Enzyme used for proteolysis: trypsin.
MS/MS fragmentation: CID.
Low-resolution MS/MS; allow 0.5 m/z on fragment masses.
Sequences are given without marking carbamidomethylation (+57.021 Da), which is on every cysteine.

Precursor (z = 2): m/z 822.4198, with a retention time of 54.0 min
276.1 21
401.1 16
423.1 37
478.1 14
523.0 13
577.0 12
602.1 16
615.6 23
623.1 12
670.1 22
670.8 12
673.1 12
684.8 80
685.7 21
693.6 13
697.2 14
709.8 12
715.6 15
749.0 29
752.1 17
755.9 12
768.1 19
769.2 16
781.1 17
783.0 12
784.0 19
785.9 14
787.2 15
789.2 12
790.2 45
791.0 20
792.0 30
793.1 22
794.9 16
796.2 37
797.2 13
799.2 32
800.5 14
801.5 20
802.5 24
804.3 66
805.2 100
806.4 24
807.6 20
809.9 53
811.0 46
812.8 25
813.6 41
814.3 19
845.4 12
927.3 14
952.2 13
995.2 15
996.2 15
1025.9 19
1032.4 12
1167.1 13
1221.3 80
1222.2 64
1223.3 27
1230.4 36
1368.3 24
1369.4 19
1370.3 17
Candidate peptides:
1. FKFPEGSVELYAEK - 99%
Molecular formula: C78H114N16O23
Precursor error: +0.5 ppm
Share of listed intensity explained: 22%
Backbone bonds with an ion: 4 of 13
Residues whose order the peaks leave open: F1-F3, P4-E5, G6-V8, L10-K14
Fragment ions: y2 or b2 = 276.1, b3 = 423.1, y5 = 623.1, y12++ or b12++ = 684.8, y6 = 752.1, y9 = 995.2, y11 = 1221.3, y11 iso1 = 1222.2, y12 or b12 = 1368.3